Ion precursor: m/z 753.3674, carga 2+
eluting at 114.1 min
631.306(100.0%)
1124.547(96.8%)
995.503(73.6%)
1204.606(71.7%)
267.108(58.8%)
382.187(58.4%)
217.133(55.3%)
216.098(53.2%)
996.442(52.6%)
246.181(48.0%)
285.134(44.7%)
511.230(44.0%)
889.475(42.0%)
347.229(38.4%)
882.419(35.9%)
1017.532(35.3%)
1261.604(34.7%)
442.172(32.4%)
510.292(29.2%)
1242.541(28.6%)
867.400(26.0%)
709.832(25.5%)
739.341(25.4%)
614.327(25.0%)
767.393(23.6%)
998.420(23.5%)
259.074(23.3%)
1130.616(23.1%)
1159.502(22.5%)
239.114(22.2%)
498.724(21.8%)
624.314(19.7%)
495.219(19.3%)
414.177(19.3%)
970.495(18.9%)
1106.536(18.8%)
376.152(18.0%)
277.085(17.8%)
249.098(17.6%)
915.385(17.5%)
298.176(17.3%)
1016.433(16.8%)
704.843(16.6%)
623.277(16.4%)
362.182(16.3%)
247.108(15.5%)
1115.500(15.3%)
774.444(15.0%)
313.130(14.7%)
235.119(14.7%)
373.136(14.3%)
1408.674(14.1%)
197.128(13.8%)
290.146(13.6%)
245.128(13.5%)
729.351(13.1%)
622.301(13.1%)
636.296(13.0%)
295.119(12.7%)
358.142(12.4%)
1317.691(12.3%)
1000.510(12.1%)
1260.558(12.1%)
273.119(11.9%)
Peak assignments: 246.18 y2 | 347.23 y3 | 510.29 y4 | 767.39 y6 | 882.42 y7 | 995.50 y8 | 1124.55 y9 | 1261.60 y10 | 631.31 y10++ | 1408.67 y11 | 704.84 y11++ | 245.13 b2 | 382.19 b3 | 511.23 b4 | 624.31 b5 | 739.34 b6 | 867.40 b7 | 996.44 b8 | 498.72 b8++ | 1159.50 b9 | 1260.56 b10 | 1106.54 y9-H2O | 1242.54 b10-H2O | 217.13 a2 | 239.11 internal HE-CO | 249.10 internal HE-H2O | 267.11 internal HE | 285.13 internal FH | 373.14 internal DQE | 414.18 internal FHE | 495.22 internal HELD
Best candidate: PFHELDQEYTVK
Assignment confidence: 0.99
Bond coverage: 10 of 11
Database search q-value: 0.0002
Residues the ladder does not order: V11-K12

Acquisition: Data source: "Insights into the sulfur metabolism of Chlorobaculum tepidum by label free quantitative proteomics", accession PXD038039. Organism of origin: Chlorobaculum tepidum TLS. Proteins were digested with trypsin. Which fragmentation method? HCD.